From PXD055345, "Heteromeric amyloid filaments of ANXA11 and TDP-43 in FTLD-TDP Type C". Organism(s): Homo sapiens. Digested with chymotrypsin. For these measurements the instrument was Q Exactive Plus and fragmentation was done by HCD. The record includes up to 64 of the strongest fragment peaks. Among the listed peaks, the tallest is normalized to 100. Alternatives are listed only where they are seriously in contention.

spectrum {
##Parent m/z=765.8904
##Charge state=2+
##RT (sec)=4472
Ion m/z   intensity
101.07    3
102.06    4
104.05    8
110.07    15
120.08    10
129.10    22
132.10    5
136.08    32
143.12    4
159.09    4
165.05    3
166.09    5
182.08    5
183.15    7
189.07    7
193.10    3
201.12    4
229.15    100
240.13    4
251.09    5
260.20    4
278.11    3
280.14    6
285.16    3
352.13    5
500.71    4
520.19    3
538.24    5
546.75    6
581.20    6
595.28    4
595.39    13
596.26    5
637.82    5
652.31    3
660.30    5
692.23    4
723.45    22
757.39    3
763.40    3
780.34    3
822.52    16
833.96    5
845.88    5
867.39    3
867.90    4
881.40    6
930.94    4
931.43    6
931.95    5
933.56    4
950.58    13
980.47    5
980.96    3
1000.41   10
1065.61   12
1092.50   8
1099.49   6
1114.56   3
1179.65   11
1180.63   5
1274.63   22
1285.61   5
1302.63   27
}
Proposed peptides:
1. MGYNDQVQRPIPL, 0.99
PTMs: none
Error: +0.1 ppm
Protein: Mitofusin-2 (MFN2, O95140)
Taxon: Homo sapiens
Observed mass: 1529.766 Da
Peak annotations: y2 at 229.15, Y immonium at 136.08, b11 at 1302.63, a11 at 1274.63, y6 at 723.45, y7 at 822.52, y5 at 595.39, y8 at 950.58, y9 at 1065.61, y10 at 1179.65, M immonium at 104.05, b9 at 1092.50, b2 at 189.07, b9 2+ at 546.75, b5 at 581.20, b11-NH3 at 1285.61, y1 at 132.10, b9-NH3 2+ at 538.24, b3 at 352.13, b6-NH3 at 692.23, b10 2+ at 595.28, y8-NH3 at 933.56, Q immonium at 101.07, parent-NH3 2+ at 757.39, int. YN at 278.11, int. QR at 285.16